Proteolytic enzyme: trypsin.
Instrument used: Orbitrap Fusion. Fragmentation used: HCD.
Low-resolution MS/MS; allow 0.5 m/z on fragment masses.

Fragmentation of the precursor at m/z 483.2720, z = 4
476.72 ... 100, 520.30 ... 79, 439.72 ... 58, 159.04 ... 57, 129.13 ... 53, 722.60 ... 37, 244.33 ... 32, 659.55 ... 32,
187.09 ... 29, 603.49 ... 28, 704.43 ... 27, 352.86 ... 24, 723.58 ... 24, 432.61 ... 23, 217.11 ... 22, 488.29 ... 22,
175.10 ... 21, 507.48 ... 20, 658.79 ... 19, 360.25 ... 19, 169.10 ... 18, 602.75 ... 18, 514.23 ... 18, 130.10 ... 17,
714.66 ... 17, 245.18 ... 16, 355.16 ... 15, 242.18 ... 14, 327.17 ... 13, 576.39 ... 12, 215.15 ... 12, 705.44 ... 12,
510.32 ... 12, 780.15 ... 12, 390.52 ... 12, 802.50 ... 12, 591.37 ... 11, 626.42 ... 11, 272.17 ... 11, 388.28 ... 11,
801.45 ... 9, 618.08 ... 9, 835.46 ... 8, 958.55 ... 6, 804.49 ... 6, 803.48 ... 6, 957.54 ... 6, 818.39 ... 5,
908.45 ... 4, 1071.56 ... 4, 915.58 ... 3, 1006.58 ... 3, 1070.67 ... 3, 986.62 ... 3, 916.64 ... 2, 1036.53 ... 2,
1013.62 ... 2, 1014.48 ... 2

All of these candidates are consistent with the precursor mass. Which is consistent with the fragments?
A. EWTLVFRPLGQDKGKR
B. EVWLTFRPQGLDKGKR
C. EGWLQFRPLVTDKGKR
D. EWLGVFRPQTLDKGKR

Best fit: C

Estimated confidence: 99%
Fragment assignments: 175.10 -> y(1) | 360.25 -> y(3) | 488.29 -> y(4) | 603.49 -> y(5) | 704.43 -> y(6) | 352.86 -> y(6)++ | 1013.62 -> y(9) | 507.48 -> y(9)++ | 658.79 -> y(11)++ | 439.72 -> y(11)+++ | 520.30 -> y(13)+++ | 187.09 -> b(2) | 1014.48 -> b(8) | 169.10 -> b(2)-H2O | 355.16 -> b(3)-H2O | 705.44 -> y(6) isotope